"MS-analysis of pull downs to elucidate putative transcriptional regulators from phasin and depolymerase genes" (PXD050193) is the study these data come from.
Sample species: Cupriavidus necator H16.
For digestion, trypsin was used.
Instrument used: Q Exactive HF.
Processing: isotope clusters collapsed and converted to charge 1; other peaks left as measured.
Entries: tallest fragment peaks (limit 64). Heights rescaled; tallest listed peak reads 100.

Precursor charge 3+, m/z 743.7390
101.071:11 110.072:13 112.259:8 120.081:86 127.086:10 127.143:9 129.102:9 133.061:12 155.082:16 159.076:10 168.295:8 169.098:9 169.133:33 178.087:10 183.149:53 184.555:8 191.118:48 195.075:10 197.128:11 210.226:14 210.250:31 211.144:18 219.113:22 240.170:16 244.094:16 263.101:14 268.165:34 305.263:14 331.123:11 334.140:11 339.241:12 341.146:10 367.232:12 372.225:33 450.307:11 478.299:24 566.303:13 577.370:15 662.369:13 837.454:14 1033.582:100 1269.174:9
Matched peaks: 372.225 -> y3 +PQK; 566.303 -> y5 +GH; 837.454 -> y8 +SAI; 1033.582 -> y10 +PV; 219.113 -> b2 +AF; 334.140 -> b3 +D; 129.102 -> y1-H2O; 662.369 -> y6-NH3; 191.118 -> a2; 127.086 -> GP-CO internal; 155.082 -> GP internal; 159.076 -> SA internal; 169.098 -> AP internal; 169.133 -> VP-CO internal; 183.149 -> PI-CO internal; 197.128 -> VP internal; 211.144 -> PI internal; 244.094 -> DQ internal; 263.101 -> FD internal; 268.165 -> PIG internal; 331.123 -> DQS internal; 367.232 -> GPIV internal; 577.370 -> PIGPIV internal; 101.071 -> immonium Q; 110.072 -> immonium H; 120.081 -> immonium F
Top hit: AFDQSAPIGPIVPVSAIGHPQK
ID confidence: 90%
Alternative assignments: nothing close
Mods: none; Formula: C102H161N27O29; Precursor error: -0.1 ppm; Bond coverage: 6 of 21; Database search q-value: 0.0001; Precursor neutral mass: 2228.195 Da